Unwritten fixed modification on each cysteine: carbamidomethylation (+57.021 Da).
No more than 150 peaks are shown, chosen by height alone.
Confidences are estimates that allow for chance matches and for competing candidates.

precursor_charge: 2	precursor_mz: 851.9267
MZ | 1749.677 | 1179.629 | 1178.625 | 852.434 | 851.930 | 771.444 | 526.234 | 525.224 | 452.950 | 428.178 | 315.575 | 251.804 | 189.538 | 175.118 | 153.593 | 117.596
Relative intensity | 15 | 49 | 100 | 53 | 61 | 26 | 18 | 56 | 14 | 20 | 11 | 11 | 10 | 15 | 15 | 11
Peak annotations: 175.118: y1 +R, 771.444: y8, 1178.625: y11 +PFY, 525.224: b5, 851.930: precursor(2+), 428.178: PSQD internal, 852.434: precursor(2+) iso1, 1179.629: y11 iso1
Peptide: PPSQDPFYAGLGQAVR [tentative, 60%]
Neutral mass: 1701.839 Da

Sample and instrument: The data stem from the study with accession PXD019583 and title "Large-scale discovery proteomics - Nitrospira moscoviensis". Species: Nitrospira moscoviensis. The sample: run type: fraction series; strain: M-1; genome: NZ_CP011801.1; material: cells; medium: NOB mineral salts medium with nitrite; setting: membrane bioreactor, steady state; extract: soluble protein fraction, high pH reversed-phase fractionated; fraction: high pH fraction 8. The proteins were cleaved with trypsin. Spectra were acquired on Q Exactive.